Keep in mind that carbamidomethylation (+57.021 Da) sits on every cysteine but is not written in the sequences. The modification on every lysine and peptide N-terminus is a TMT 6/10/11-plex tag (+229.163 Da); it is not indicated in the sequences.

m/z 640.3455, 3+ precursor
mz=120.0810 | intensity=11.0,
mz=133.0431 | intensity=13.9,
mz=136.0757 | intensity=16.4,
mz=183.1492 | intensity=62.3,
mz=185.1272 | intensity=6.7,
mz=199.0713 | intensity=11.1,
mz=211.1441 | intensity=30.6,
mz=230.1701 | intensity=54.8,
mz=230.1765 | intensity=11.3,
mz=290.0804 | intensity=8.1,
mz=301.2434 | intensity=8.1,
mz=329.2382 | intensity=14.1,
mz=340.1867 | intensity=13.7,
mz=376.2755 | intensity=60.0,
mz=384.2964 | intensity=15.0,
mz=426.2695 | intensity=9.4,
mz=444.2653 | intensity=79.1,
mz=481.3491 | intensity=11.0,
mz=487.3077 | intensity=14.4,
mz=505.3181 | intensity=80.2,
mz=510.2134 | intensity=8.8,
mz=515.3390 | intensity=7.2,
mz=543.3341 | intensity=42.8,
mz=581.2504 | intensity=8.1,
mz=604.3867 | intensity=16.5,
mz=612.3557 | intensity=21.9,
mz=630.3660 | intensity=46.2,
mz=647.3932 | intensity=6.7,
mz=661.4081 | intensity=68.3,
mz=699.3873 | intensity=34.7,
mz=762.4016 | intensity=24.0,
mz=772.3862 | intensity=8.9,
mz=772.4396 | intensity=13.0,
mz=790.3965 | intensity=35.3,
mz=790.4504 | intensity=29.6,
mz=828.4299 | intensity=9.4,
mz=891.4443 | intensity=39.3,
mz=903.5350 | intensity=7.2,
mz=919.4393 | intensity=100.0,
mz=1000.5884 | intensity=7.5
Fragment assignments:
m/z 376.2755: y1
m/z 505.3181: y2
m/z 604.3867: y3
m/z 661.4081: y4
m/z 790.4504: y5
m/z 903.5350: y6
m/z 1000.5884: y7
m/z 329.2382: b1
m/z 444.2653: b2
m/z 543.3341: b3
m/z 630.3660: b4
m/z 790.3965: b5
m/z 919.4393: b6
m/z 487.3077: y2-H2O
m/z 772.4396: y5-H2O
m/z 612.3557: b4-H2O
m/z 772.3862: b5-H2O
m/z 301.2434: a1
m/z 515.3390: a3
m/z 762.4016: a5
m/z 891.4443: a6
m/z 183.1492: internal-PL-CO
m/z 211.1441: internal-PL
m/z 290.0804: internal-CE
m/z 340.1867: internal-EPL
m/z 133.0431: immonium C(cam)
m/z 230.1701: intact tag
Peptide matches:
1) VDVSCEPLEGVEK, very strong, 99%
Modifications: only the fixed ones
Formula: C77[13C]8H141N17[15N]2O28S
Monoisotopic mass: 1918.0123 Da
Precursor mass error: +1.2 ppm
Cleavages seen: 12 of 12
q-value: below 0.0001
Species: Homo sapiens
Stretches of unproven order: none

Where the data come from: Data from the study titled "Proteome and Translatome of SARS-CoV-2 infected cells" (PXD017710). The analysed material came from Homo sapiens. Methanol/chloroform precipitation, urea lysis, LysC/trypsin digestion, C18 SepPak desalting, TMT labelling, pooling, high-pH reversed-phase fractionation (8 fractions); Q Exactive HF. Experimental condition: run type: fraction series; material: cells; fraction: 2. Protease: trypsin. Spectra were recorded on Q Exactive HF using HCD fragmentation.